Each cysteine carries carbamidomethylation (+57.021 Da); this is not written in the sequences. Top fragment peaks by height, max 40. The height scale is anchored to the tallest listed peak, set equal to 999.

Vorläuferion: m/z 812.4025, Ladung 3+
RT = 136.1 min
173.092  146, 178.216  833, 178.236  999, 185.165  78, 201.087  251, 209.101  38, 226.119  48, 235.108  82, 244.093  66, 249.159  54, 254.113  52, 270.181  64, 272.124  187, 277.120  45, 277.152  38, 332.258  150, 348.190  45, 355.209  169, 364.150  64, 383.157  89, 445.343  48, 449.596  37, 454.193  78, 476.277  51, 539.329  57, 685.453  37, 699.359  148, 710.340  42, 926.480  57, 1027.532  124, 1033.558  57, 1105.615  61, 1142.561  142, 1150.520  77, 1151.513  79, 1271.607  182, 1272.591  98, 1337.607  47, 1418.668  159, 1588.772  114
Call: EAAEAYLVGLFEDTNLCAIHAK (prob. 0.99)
Modified residues: only the fixed ones
Formula: C108H167N27O35S
Calculated monoisotopic mass: 2434.1839 Da
Precursor error: +0.7 ppm
Matched intensity: 41%
Cleavages seen: 11 of 21
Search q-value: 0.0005
Precursor neutral mass: 2434.186 Da
Fragment matches:
* 173.092 = a2
* 201.087 = b2
* 254.113 = b3-H2O
* 270.181 = internal-LVG
* 272.124 = b3
* 348.190 = internal-AYL
* 355.209 = y3
* 364.150 = internal-EAY
* 383.157 = b4-H2O
* 454.193 = b5-H2O
* 539.329 = y5
* 699.359 = y6
* 926.480 = y8
* 1027.532 = y9
* 1142.561 = y10
* 1271.607 = y11
* 1418.668 = y12
* 1588.772 = y14

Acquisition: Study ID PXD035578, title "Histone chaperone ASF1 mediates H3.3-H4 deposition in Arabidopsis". This sample is of Arabidopsis thaliana origin. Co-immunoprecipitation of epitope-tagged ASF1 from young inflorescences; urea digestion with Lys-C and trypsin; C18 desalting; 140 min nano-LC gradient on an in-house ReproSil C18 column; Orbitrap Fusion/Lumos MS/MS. Conditions of this sample: strain: Col-0; method: IP-MS, 140 min gradient, Orbitrap. Proteins were proteolysed with trypsin. Fragmented by HCD.